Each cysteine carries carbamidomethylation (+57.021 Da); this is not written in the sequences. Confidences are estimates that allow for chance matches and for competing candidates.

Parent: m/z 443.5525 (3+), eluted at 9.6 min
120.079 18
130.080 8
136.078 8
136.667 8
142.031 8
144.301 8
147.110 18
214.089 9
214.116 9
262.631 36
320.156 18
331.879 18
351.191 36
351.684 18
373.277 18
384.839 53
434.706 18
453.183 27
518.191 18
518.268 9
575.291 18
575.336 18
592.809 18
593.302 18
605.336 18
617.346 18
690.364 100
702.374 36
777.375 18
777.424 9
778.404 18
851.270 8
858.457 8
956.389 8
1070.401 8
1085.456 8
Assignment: SGGHNVSDSDILK
ID confidence: very likely, 90%
Modified residues: none; Theoretical neutral mass: 1327.6368 Da; Bonds covered: 5 of 12; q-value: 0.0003; Precursor neutral mass: 1327.636 Da; Residues whose order the peaks leave open: S1-G2, G3-N5, V6-S7, S9-D10, I11-K13
Peak annotations:
* 690.36 = y6
* 453.18 = b5
* 373.28 = y3
* 575.34 = y5
* 592.81 = y11²⁺
* 858.46 = y8-H2O
* 956.39 = b10

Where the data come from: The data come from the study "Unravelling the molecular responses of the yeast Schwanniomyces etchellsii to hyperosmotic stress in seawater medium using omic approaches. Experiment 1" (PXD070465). The sample: organism: Schwanniomyces etchellsii; strain: CECT 11406; material: yeast cells. Protein cleavage by trypsin. Data acquired on TripleTOF 6600+.